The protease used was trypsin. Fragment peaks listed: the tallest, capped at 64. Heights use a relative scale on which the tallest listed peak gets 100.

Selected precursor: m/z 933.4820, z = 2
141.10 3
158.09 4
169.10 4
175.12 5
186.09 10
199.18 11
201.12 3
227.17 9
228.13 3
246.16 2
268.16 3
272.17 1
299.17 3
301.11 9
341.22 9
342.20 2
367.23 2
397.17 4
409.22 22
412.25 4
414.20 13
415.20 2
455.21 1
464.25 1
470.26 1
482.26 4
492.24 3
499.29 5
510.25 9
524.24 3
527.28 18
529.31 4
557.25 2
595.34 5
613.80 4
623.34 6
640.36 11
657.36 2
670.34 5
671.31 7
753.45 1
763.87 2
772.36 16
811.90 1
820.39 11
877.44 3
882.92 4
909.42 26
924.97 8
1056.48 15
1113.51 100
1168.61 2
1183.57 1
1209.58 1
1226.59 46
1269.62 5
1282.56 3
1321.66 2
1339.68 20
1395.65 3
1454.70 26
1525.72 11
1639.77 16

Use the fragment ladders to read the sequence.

Precursor at m/z 933.4820 and 2+, hence neutral mass 1864.949 Da.

y series, C-terminal residue first, counted from water plus a proton (19.018):
y1 175.12: +156.10 = R
y2 246.16: +71.04 = A
y3 409.22: +163.06 = Y
y4 524.24: +115.02 = D
y5 671.31: +147.07 = F
y6 772.36: +101.05 = T
y7 909.42: +137.06 = H
y8 1056.48: +147.06 = F
y9 1113.51: +57.03 = G
y10 1226.59: +113.08 = L/I
y11 1339.68: +113.09 = L/I
y12 1454.70: +115.02 = D
y14 1639.77: +185.07 = a gap, perhaps A + N, or G + Q
Intact peptide (MH+) less the final y ion: 226.19 = tentatively L/I + L/I

b series, read from the N-terminus, beginning at a proton (1.007):
b2 227.17: +226.16 = tentatively L/I + L/I
b3 341.22: +114.05 = N
b4 412.25: +71.03 = A
b5 527.28: +115.03 = D
b6 640.36: +113.08 = L/I
b7 753.45: +113.09 = L/I

That gives <226.16>NADLLGFHTFDYAR; these steps do not settle the rest. L = Leu or Ile.

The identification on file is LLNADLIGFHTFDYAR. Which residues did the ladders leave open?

226.16 = LL (calculated 226.168)
The whole peptide comes to 1864.947 Da, against 1864.949 measured.

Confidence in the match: confident
Fragment annotation: {"158.09": "y1-17", "175.12": "y1", "186.09": "NA internal", "199.18": "a2", "227.17": "b2", "228.13": "LN internal", "246.16": "y2", "299.17": "LNA internal", "301.11": "NAD internal", "341.22": "b3", "342.20": "DLI internal", "409.22": "y3", "412.25": "b4", "414.20": "LNAD internal", "499.29": "a5", "510.25": "b5-17", "524.24": "y4", "527.28": "b5", "557.25": "y9^2+", "613.80": "y10^2+", "623.34": "b6-17", "640.36": "b6", "670.34": "y11^2+", "671.31": "y5", "753.45": "b7", "772.36": "y6", "820.39": "y14^2+", "909.42": "y7", "924.97": "p-17^2+", "1056.48": "y8", "1113.51": "y9", "1226.59": "y10", "1321.66": "y11-18", "1339.68": "y11", "1454.70": "y12", "1639.77": "y14"}